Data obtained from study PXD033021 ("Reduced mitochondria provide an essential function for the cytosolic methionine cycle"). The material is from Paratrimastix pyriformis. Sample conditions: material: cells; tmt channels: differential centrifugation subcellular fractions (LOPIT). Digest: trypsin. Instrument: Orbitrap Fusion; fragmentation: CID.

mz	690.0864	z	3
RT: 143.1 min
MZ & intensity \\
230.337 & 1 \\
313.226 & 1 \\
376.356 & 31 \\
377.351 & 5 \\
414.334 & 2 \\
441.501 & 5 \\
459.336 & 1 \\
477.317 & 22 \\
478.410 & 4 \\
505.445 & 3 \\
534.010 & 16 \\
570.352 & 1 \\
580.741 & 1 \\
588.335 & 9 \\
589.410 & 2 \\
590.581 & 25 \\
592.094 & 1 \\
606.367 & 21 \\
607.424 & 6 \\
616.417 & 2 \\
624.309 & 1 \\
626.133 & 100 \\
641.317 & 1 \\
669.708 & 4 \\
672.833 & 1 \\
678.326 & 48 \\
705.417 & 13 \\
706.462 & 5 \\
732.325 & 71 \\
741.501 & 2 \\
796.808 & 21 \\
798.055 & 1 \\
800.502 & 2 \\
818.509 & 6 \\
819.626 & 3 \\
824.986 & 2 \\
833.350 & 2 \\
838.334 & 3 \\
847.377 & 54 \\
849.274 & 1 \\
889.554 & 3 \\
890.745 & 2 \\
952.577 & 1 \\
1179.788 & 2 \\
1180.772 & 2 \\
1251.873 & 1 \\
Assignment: (+229.16)-ALPLADAAGGLALVETK(+229.16)
Confidence in the match: very likely
Modified residues: a TMT 6/10/11-plex tag on the N-terminus and a TMT 6/10/11-plex tag on K17
Molecular formula: C88[13C]8H164N20[15N]2O27
Calculated mass: 2067.2345 Da
Precursor mass error: +1.4 ppm
Bonds covered: 6 of 16
Protein match: Uncharacterized protein (PAPYR_3431, A0ABQ8UPL8)
Location: 143-159
Residues whose order the peaks leave open: A1-A8, G9-L11, T16-K17
Assigned peaks:
477.317 y(2)
588.335 y(3)-H2O
606.367 y(3)
705.417 y(4)
800.502 y(5)-H2O
818.509 y(5)
889.554 y(6)
952.577 b(8)